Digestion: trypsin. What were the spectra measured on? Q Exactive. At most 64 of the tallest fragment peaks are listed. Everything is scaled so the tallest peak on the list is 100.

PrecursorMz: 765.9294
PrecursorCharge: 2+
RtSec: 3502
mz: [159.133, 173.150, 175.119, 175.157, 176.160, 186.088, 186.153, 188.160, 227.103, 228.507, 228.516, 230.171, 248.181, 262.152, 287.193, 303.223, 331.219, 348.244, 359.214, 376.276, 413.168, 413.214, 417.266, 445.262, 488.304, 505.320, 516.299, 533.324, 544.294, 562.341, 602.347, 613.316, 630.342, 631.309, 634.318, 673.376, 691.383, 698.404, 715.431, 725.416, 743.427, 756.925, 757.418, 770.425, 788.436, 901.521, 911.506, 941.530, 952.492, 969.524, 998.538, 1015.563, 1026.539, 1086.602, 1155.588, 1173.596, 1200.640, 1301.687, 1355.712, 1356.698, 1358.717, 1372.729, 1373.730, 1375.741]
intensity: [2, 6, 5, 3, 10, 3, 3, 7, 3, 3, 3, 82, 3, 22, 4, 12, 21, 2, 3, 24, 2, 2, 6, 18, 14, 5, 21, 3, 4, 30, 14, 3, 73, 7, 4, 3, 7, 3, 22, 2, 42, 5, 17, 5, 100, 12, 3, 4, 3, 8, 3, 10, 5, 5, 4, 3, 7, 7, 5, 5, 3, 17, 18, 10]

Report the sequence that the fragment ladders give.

Precursor m/z = 765.9294, charge = 2+, neutral mass = 1529.844 Da.

From a start of water plus a proton (19.018), the y ions read from the C-terminal end:
y1 376.276: +357.258 = K(+229.16)
y2 505.320: +129.044 = E
y3 562.341: +57.021 = G
y4 691.383: +129.042 = E
y5 788.436: +97.053 = P
y6 901.521: +113.085 = L/I
y7 1015.563: +114.042 = N
y8 1086.602: +71.039 = A
y9 1200.640: +114.038 = N
From the end of the y ladder to the whole peptide (MH+): 330.21 = T with the terminal +229.16

Start at 1.007 (a proton) and follow the b series from the N-terminus:
b1 331.219: +330.212 = T with the terminal +229.16
b2 445.262: +114.043 = N
b3 516.299: +71.037 = A
b4 630.342: +114.043 = N
b5 743.427: +113.085 = L/I
b7 969.524: +226.097 = maybe E + P; order not shown
b8 1026.539: +57.015 = G
b9 1155.588: +129.049 = E
The last b ion falls 357.25 short of MH+ minus water, which corresponds to K(+229.16)

Peptide matched to the spectrum: [TMT6plex]-TNANLPEGEK[TMT6plex], computed mass 1529.846 Da. Note that the steps do not separate L from I.

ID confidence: very high
Fragment assignments: 186.088 internal-NA | 227.103 internal-PE | 230.171 tag ion | 303.223 a1 | 331.219 b1 | 376.276 y1 | 413.168 internal-PEGE | 413.214 internal-NANL | 417.266 a2 | 445.262 b2 | 488.304 a3 | 505.320 y2 | 516.299 b3 | 562.341 y3 | 602.347 a4 | 613.316 b4-NH3 | 630.342 b4 | 673.376 y4-H2O | 691.383 y4 | 715.431 a5 | 725.416 b5-H2O | 743.427 b5 | 756.925 p-H2O++ | 757.418 p-NH3++ | 770.425 y5-H2O | 788.436 y5 | 901.521 y6 | 941.530 a7 | 952.492 b7-NH3 | 969.524 b7 | 998.538 y7-NH3 | 1015.563 y7 | 1026.539 b8 | 1086.602 y8 | 1155.588 b9 | 1200.640 y9